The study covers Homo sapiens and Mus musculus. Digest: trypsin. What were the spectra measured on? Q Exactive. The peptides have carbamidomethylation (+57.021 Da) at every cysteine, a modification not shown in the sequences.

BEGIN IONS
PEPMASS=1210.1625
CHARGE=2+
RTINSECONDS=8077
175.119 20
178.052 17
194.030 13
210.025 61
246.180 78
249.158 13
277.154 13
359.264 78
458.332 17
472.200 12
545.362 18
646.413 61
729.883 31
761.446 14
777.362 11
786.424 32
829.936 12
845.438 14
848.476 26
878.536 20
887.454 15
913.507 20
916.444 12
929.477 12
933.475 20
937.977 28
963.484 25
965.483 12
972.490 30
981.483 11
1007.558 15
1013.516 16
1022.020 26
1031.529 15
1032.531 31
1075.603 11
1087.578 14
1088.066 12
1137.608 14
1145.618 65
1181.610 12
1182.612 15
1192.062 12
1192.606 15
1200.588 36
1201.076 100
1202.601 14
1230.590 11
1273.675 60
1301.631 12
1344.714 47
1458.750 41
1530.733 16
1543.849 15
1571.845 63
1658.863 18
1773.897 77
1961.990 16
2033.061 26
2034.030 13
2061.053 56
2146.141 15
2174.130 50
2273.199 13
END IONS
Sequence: LYQ(+0.98)EEIRVLQANISDTSVIVK (prob. 98%)
Modified residues: deamidation on Q3 | Calculated mass: 2418.3006 Da | Backbone bonds with an ion: 17 of 20 | Measured neutral mass: 2418.310 Da
Peak labels: 246.180 y2; 359.264 y3; 458.332 y4; 545.362 y5; 646.413 y6; 761.446 y7; 848.476 y8; 1075.603 y10; 1007.558 y18^2+; 277.154 b2; 777.362 b6; 933.475 b7; 1032.531 b8; 1145.618 b9; 1273.675 b10; 1344.714 b11; 1458.750 b12; 729.883 b12^2+; 1571.845 b13; 786.424 b13^2+; 1658.863 b14; 829.936 b14^2+; 1773.897 b15; 887.454 b15^2+; 937.977 b16^2+; 1961.990 b17; 981.483 b17^2+; 2061.053 b18; 2174.130 b19; 1087.578 b19^2+; 2273.199 b20; 916.444 b7-NH3; 929.477 b16-NH3^2+; 972.490 b17-H2O^2+; 1022.020 b18-H2O^2+; 249.158 a2; 1543.849 a13; 2033.061 a18; 2146.141 a19